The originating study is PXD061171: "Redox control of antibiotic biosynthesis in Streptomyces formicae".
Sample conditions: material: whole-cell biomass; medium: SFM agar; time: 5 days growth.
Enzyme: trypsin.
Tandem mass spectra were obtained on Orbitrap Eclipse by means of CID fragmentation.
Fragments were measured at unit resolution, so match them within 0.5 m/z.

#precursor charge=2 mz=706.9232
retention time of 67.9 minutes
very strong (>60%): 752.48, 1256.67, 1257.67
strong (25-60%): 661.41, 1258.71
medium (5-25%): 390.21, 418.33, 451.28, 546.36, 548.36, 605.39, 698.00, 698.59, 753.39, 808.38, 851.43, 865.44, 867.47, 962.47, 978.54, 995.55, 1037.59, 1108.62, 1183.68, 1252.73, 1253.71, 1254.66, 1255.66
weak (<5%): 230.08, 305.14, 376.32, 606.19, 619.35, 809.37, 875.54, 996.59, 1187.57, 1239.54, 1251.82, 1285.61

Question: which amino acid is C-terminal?
Lysine, symbol K.

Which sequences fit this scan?
(+304.21)-LQDFGPK(+304.21), 0.99

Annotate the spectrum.
752.48 y4; 661.41 b3; 698.00 precursor-H2O²⁺; 605.39 y3; 418.33 b1; 548.36 y2; 865.44 b5; 995.55 y6; 808.38 b4; 867.47 y5; 546.36 b2; 978.54 y6-NH3; 753.39 y4 iso1; 962.47 b6; 451.28 y1; 390.21 a1; 996.59 y6 iso1; 809.37 b4 iso1; 606.19 y3 iso1